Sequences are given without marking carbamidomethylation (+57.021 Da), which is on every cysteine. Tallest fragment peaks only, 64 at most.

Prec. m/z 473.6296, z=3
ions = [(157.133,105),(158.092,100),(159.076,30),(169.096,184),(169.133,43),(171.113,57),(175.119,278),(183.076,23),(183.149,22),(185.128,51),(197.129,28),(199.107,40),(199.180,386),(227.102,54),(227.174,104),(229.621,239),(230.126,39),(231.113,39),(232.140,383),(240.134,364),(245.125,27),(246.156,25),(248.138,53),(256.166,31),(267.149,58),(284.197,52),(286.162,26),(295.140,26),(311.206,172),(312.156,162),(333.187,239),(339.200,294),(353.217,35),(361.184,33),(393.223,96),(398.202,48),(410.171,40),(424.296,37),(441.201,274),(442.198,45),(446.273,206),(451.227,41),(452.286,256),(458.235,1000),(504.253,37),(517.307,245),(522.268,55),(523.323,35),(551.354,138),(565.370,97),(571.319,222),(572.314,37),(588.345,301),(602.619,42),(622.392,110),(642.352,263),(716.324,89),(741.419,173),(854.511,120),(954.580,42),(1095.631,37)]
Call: LLPAAVLVALPEGR
Reliability: high
Modified residues: none | Cleavages seen: 9 of 13 | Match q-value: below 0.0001 | Precursor neutral mass: 1417.867 Da
Explained peaks:
175.12	y1
232.14	y2
361.18	y3
458.24	y4
229.62	y4 2+
571.32	y5
286.16	y5 2+
642.35	y6
741.42	y7
854.51	y8
227.17	b2
565.37	b6
158.09	y1-NH3
588.35	y12-NH3 2+
199.18	a2
157.13	internal-AL-CO
169.10	internal-PA
171.11	internal-AV
185.13	internal-AL
199.11	internal-PE-CO
227.10	internal-PE
240.13	internal-PAA
284.20	internal-AVL
339.20	internal-PAAV
353.22	internal-LPAA
452.29	internal-PAAVL
551.35	internal-PAAVLV
Looks chimeric with: QFPVDEIAALASR, 3+, precursor 472.92. Ions: y3 333.19, y4 446.27, y5 517.31, b6 716.32

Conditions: Species in the dataset: Alteromonas macleodii and Ruegeria pomeroyi DSS-3. Sample details: strain: DSS-3; material: cells; medium: acetate. Proteolytic enzyme: trypsin. For these measurements the instrument was Orbitrap Fusion.